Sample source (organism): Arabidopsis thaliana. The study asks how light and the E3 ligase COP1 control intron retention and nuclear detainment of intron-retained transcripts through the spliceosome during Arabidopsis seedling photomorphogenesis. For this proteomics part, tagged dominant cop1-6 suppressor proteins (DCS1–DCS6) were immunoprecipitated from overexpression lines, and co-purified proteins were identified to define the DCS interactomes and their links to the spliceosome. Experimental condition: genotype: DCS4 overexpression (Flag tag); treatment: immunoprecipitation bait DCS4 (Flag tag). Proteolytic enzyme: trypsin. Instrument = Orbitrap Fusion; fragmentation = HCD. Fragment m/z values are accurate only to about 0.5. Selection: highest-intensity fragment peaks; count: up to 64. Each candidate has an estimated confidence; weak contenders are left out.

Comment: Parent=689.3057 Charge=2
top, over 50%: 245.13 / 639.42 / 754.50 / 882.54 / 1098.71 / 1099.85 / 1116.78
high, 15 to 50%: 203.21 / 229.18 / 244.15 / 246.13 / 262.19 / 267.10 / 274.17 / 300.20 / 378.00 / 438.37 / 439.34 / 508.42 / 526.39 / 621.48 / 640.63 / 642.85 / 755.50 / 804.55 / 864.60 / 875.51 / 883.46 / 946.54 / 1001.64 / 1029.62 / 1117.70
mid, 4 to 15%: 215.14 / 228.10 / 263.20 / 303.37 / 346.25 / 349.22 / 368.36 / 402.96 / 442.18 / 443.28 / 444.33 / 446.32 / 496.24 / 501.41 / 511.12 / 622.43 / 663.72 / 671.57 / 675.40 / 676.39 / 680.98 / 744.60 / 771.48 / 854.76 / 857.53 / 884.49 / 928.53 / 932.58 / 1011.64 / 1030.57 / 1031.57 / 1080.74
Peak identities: 262.19: y2 +WG; 349.22: y3 +S; 496.24: y4 +F; 267.10: b2 +HE; 368.36: b3 +T; 439.34: b4 +A; 526.39: b5 +S; 639.42: b6 +I; 754.50: b7 +D; 882.54: b8 +Q; 1029.62: b9 +F; 244.15: y2-H2O; 508.42: b5-H2O; 621.48: b6-H2O; 864.60: b8-H2O; 1011.64: b9-H2O; 1098.71: b10-H2O; 1001.64: a9; 622.43: b6-H2O M+1; 755.50: b7 M+1; 883.46: b8 M+1; 1030.57: b9 M+1; 1099.85: b10-H2O M+1
Likeliest peptide: HETASIDQFSWG
Est. probability: 99%
Mass error: -2.1 ppm | Matched intensity: 49% | Bonds covered: 9 of 11 | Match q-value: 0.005 | Residues the ladder does not order: H1-E2, W11-G12